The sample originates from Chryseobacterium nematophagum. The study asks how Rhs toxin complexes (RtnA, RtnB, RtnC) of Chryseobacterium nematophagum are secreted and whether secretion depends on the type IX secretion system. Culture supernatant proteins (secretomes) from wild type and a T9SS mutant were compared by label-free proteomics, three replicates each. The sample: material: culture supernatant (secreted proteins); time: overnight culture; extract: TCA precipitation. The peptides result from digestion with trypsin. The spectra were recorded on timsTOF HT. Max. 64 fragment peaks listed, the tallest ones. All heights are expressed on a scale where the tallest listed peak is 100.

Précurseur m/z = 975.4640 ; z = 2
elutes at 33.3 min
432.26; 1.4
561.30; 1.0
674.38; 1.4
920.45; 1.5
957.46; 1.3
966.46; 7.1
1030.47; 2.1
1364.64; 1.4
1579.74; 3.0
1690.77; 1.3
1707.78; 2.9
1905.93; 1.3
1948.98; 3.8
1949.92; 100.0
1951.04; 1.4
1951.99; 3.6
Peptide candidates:
1. ELQSQTLDDMDLEKER - 90%
PTMs: none
Chemical formula: C79H132N22O33S
Monoisotopic mass: 1948.9048 Da
Precursor error: +4.4 ppm
Explained intensity: 92%
Organism: Chryseobacterium nematophagum
Observed mass: 1948.913 Da
Fragment matches:
y3	432.26
y4	561.30
y5	674.38
y7	920.45
p-H2O 2+	966.46
b9	1030.47
y11	1364.64
y13	1579.74
y14-NH3	1690.77
y14	1707.78
p	1949.92